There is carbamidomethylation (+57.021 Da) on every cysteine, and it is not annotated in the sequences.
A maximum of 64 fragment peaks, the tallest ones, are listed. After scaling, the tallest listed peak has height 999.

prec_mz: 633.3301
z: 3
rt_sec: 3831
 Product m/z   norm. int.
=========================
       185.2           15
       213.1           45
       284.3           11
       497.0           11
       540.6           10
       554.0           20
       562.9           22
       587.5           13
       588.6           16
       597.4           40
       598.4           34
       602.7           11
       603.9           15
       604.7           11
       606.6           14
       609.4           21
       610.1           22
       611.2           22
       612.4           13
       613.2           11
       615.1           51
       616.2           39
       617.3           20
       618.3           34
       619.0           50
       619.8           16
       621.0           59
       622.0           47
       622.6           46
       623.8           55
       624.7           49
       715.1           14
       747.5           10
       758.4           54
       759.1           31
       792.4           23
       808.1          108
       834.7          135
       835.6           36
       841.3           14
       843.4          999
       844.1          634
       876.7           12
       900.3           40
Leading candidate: VIAVSHGPSGSNYEYLAK(+6) (prob. 0.90)
Chemical formula: C79[13C]6H130N22O27
Calculated monoisotopic mass: 1896.9677 Da
Precursor mass error: +0.4 ppm
Protein's organism: Saccharomyces cerevisiae
Peak annotations:
mz,ion
792.4,y6
758.4,y14²⁺
808.1,y15²⁺
843.4,y16²⁺
900.3,y17²⁺
213.1,b2
834.7,y16-H2O²⁺

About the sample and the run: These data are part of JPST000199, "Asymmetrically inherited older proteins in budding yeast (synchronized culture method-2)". organism=Saccharomyces cerevisiae. The sample: run type: fraction series; material: daughter cells; time: one synchronized cell cycle from virgin G1 cells; fraction: 16. Enzyme used for proteolysis: trypsin. Measured on LTQ Orbitrap. Fragments were measured at unit resolution, so match them within 0.5 m/z.